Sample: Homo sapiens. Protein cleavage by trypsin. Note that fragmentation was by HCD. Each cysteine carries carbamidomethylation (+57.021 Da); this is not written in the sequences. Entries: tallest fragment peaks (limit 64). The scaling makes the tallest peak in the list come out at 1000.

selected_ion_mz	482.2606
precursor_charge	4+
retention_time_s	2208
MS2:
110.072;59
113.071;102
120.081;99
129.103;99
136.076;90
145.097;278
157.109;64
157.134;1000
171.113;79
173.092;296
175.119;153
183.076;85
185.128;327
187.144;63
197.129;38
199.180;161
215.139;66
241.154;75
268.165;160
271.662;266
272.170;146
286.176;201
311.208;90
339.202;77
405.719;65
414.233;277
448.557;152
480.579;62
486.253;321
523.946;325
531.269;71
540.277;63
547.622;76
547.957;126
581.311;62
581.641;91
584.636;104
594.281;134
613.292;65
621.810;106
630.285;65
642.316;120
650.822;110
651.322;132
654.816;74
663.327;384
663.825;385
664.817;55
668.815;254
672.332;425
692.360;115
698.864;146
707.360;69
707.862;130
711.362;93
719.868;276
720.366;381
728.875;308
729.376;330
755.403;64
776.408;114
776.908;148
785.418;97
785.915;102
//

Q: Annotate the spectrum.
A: 110.072 (imm(H)) | 136.076 (imm(Y)) | 145.097 (int TA-CO) | 157.109 (y1-H2O+) | 157.134 (a2+) | 173.092 (int TA) | 175.119 (y1+) | 185.128 (b2+) | 187.144 (int LT-CO) | 197.129 (int LT-H2O) | 215.139 (int LT) | 268.165 (b3-H2O+) | 271.662 (y4++) | 272.170 (y2+) | 286.176 (b3+) | 339.202 (b4-H2O+) | 405.719 (y6-NH3++) | 414.233 (y6++) | 448.557 (y10+++) | 486.253 (y11+++) | 523.946 (y12+++) | 531.269 (y8-H2O++) | 540.277 (y8++) | 547.622 (y13+++) | 547.957 (y13+++ M+1) | 581.311 (y14+++) | 581.641 (y14+++ M+1) | 613.292 (y9-NH3++) | 621.810 (y9++) | 663.327 (y10-H2O++) | 663.825 (y10-NH3++) | 672.332 (y10++) | 719.868 (y11-H2O++) | 720.366 (y11-NH3++) | 728.875 (y11++) | 729.376 (y11++ M+1) | 776.408 (y12-H2O++) | 776.908 (y12-NH3++) | 785.418 (y12++) | 785.915 (y12++ M+1)

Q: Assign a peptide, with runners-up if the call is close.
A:
- ALTAIITYHDRENRPR | 0.90

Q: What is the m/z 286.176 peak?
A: The m/z 286.176 peak is b3+, meaning the first 3 residues (ALT), charge 1+.